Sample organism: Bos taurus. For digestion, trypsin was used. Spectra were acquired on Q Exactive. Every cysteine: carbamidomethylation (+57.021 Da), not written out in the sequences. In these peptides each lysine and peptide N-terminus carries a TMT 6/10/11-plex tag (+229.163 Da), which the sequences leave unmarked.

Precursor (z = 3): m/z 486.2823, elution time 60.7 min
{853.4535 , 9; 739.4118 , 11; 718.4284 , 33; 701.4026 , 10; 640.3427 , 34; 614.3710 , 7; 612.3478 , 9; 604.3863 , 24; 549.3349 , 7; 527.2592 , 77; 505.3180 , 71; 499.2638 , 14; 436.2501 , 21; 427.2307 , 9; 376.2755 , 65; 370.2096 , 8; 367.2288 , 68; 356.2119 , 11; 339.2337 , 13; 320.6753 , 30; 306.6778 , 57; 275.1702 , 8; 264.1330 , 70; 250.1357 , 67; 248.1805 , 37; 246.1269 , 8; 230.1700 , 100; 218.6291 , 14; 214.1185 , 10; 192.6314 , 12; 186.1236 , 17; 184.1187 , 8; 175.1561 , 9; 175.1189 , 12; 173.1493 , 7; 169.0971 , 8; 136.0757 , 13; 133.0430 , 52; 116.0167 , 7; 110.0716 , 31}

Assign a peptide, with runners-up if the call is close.
HCLVNVEK
Match confidence: firm, 99%
Runners-up: none

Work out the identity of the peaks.
110.07 [imm(H)], 133.04 [imm(C(cam))], 184.12 [b1^2], 186.12 [int(VN-CO)], 214.12 [int(VN)], 230.17 [intact tag], 264.13 [b2^2], 320.68 [b3^2], 339.23 [a1], 367.23 [b1], 370.21 [b4^2], 376.28 [y1], 427.23 [b5^2], 499.26 [a2], 505.32 [y2], 527.26 [b2], 604.39 [y3], 612.35 [a3], 640.34 [b3], 701.40 [y4-NH3], 718.43 [y4], 739.41 [b4], 853.45 [b5]